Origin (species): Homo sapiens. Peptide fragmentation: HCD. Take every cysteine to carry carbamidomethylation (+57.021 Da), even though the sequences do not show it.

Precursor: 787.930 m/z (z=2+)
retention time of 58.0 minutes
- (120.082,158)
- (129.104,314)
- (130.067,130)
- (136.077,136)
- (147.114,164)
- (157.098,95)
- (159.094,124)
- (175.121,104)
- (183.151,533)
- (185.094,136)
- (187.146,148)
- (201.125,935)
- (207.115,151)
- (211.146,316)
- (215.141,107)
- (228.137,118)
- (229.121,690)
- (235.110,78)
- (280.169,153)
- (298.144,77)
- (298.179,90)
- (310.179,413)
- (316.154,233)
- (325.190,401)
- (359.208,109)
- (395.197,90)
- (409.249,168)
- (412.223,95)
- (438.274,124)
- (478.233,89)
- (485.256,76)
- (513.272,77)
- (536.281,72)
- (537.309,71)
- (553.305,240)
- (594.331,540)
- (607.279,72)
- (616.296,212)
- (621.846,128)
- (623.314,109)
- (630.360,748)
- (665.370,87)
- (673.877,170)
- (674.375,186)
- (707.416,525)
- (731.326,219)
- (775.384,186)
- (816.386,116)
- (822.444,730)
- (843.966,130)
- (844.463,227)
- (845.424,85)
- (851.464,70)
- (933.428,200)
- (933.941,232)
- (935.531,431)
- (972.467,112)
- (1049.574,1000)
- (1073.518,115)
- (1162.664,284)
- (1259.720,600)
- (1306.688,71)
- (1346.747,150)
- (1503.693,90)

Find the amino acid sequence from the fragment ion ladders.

For precursor m/z 787.930 and charge 2+: neutral mass 1573.845 Da.

y series, read from the C-terminus, beginning at water plus a proton (19.018):
y1 147.114: +128.096 = K
y2 310.179: +163.065 = Y
y3 409.249: +99.070 = V
y4 537.309: +128.060 = Q
y5 594.331: +57.022 = G
y6 707.416: +113.085 = L/I
y7 822.444: +115.028 = D
y8 935.531: +113.087 = L/I
y9 1049.574: +114.043 = N
y10 1162.664: +113.090 = L/I
y11 1259.720: +97.056 = P
y12 1346.747: +87.027 = S
Subtract the last y ion from the whole peptide (MH+): 228.11 = tentatively D + L/I, or E + V, or M + P, or N + N, order unknown

From a start of one proton (1.007), the b ions read from the N-terminal end:
b2 229.121: +228.114 = tentatively D + L/I, or E + V, order unknown
b3 316.154: +87.033 = S

So far the sequence reads [228.114 Da]SPLNLDLGQVYK, with masses in place of the unread parts. L stands for leucine or isoleucine, which have the same mass.

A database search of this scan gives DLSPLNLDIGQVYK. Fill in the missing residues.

Gap 228.114 -> DL (228.111)
The peptide's calculated mass is 1573.835 Da.

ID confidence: 99%
What each peak is: 129.104 (y(1)-H2O), 136.077 (immonium Y), 147.114 (y(1)), 157.098 (int(SP-CO)), 183.151 (int(PL-CO)), 185.094 (int(SP)), 201.125 (a(2)), 211.146 (int(PL)), 228.137 (int(LN)), 229.121 (b(2)), 280.169 (int(LSP-H2O)), 298.144 (b(3)-H2O), 298.179 (int(LSP)), 310.179 (y(2)), 316.154 (b(3)), 325.190 (int(PLN)), 395.197 (b(4)-H2O), 409.249 (y(3)), 412.223 (int(SPLN)), 438.274 (int(PLNL)), 537.309 (y(4)), 553.305 (int(PLNLD)), 594.331 (y(5)), 621.846 (y(11)-NH3²⁺), 623.314 (b(6)-NH3), 630.360 (y(11)²⁺), 673.877 (y(12)²⁺), 674.375 (y(12)²⁺ isotope), 707.416 (y(6)), 822.444 (y(7)), 935.531 (y(8)), 1049.574 (y(9)), 1162.664 (y(10)), 1259.720 (y(11)), 1346.747 (y(12))